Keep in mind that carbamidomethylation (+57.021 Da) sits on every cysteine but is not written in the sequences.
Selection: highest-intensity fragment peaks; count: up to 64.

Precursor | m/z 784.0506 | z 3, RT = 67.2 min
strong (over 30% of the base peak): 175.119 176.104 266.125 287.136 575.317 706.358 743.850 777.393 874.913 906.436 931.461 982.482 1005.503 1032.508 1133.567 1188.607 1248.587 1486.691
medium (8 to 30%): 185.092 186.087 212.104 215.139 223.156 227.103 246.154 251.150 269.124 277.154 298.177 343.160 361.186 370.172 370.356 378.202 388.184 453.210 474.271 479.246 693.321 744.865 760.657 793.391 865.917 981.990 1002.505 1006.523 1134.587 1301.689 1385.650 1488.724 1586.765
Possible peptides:
1. TGQTTLYVTHDQVEAMTLADR [99%]
Mods: none; Formula: C99H160N28O36S; Explained intensity: 72%; Bonds covered: 17 of 20; From protein: sn-glycerol-3-phosphate import ATP-binding protein UgpC (ugpC, A1B9Q7); Location: 183-203; Protein's organism: Paracoccus denitrificans; Precursor neutral mass: 2349.130 Da
Assignments: {"175.119": "y1 +R", "361.186": "y3 +AD", "474.271": "y4 +L", "575.317": "y5 +T", "706.358": "y6 +M", "777.393": "y7 +A", "906.436": "y8 +E", "1005.503": "y9 +V", "1133.567": "y10 +Q", "1248.587": "y11 +D", "1385.650": "y12 +H", "693.321": "y12++", "1486.691": "y13 +T", "743.850": "y13++", "793.391": "y14++ +V", "874.913": "y15++ +Y", "931.461": "y16++ +L", "981.990": "y17++ +T", "1032.508": "y18++ +T", "287.136": "b3 +TGQ", "388.184": "b4 +T", "865.917": "y15-H2O++", "269.124": "b3-H2O", "370.172": "b4-H2O", "186.087": "int GQ", "215.139": "int TL", "277.154": "int LY", "343.160": "int DQV", "378.202": "int TLY", "453.210": "int VTHD"}
Probably co-isolated: AGHLSVENLGVWER (2+), giving b3 266.125, y8 1002.505, y10 1188.607, y11 1301.689

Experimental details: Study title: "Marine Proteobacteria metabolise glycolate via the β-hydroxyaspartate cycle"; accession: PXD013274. Source organism: Paracoccus denitrificans PD1222. Experimental condition: strain: PD1222; material: cells; time: mid-exponential phase; extract: SDS lysate, tryptic peptides (SP3). Digestion enzyme: trypsin. The experiment used Q Exactive as its mass spectrometer.